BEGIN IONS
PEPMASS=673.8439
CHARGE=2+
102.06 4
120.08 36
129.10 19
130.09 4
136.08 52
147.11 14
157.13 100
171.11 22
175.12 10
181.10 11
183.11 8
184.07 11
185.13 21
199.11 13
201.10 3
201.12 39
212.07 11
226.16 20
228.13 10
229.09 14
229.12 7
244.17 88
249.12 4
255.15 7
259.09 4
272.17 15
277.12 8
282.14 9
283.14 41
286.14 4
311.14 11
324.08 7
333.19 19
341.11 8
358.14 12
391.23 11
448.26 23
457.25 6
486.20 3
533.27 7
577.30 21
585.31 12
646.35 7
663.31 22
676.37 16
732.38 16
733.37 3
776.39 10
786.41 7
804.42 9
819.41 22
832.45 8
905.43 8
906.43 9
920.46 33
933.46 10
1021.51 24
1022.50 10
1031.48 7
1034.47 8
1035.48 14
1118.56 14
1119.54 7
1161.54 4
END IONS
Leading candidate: DIPTTSFQNAPR 90%
Modified residues: none
Monoisotopic mass: 1345.6626 Da
Mass error: +7.9 ppm
Share of listed intensity explained: 24%
Bond coverage: 9 of 11
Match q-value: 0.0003
From protein: Small ribosomal subunit protein bS18m (rsm18, Q1K8E0)
Species: Neurospora crassa
Order taken from the database: D1-I2, N9-A10
Fragment ions: imm F at 120.08, y1 at 175.12, a2 at 201.12, b2 at 229.12, y2-17 at 255.15, y2 at 272.17, y4 at 457.25, y5 at 585.31, y6 at 732.38, y7 at 819.41, y8 at 920.46, y9 at 1021.51, y10 at 1118.56

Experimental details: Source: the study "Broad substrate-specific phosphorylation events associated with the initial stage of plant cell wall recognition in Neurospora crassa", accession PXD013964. Material from Neurospora crassa was analysed. Experimental condition: strain: FGSC 2489; genotype: wild type; medium: Vogel's salts, pre-grown on 2% sucrose; treatment: cellobiose; dose: 0.5%; time: 2 minute. The digestion used trypsin. Measured on Q Exactive.